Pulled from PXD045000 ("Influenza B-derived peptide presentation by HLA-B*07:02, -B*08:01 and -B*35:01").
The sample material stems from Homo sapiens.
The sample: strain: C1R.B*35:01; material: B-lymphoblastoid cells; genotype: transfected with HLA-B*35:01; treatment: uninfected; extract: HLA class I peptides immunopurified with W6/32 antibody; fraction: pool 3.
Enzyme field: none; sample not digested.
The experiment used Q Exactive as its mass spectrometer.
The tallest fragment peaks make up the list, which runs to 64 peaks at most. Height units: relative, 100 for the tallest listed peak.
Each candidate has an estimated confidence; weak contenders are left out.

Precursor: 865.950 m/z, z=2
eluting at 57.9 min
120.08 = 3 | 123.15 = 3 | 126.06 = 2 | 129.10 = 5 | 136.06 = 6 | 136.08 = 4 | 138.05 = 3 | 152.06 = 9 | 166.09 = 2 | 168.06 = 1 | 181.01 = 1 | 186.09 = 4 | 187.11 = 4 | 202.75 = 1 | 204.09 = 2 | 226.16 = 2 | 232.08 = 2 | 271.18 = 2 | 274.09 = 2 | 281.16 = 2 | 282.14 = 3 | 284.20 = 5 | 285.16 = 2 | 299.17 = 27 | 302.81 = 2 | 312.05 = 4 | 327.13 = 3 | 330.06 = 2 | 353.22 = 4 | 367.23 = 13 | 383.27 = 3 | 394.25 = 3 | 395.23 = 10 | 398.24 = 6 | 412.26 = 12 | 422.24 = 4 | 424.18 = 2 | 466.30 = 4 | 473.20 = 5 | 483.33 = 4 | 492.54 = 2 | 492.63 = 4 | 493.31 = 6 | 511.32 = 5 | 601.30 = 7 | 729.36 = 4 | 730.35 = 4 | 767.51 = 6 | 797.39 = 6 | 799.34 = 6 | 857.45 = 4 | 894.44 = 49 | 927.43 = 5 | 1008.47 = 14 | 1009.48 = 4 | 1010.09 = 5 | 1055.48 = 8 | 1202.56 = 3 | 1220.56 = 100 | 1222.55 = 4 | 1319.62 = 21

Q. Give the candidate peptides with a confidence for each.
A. QGLIVPDNPPYDKGAF
Assignment confidence: secure

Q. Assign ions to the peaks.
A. 166.09 (y1) | 422.24 (y4) | 797.39 (y7) | 894.44 (y8) | 1008.47 (y9) | 1220.56 (y11) | 1319.62 (y12) | 186.09 (b2) | 299.17 (b3) | 412.26 (b4) | 511.32 (b5) | 1202.56 (y11-H2O) | 281.16 (b3-H2O) | 282.14 (b3-NH3) | 394.25 (b4-H2O) | 395.23 (b4-NH3) | 493.31 (b5-H2O) | 271.18 (a3) | 483.33 (a5) | 284.20 (int. GLI) | 327.13 (int. PDN) | 383.27 (int. GLIV) | 473.20 (int. PPYD) | 601.30 (int. PPYDK) | 120.08 (F immonium) | 136.08 (Y immonium)

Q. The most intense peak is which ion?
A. The identity of the m/z 1220.56 peak is y11: the last 11 residues (PDNPPYDKGAF), charge 1+.

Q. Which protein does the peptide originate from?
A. Ubiquitin-conjugating enzyme E2 L3 (UBE2L3, P68036), residues 36 to 51.

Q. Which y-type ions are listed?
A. y1, y4, y7, y8, y9, y11 and y12.

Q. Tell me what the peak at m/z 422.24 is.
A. Peak at m/z 422.24, assigned y4: the last 4 residues (KGAF), charge 1+.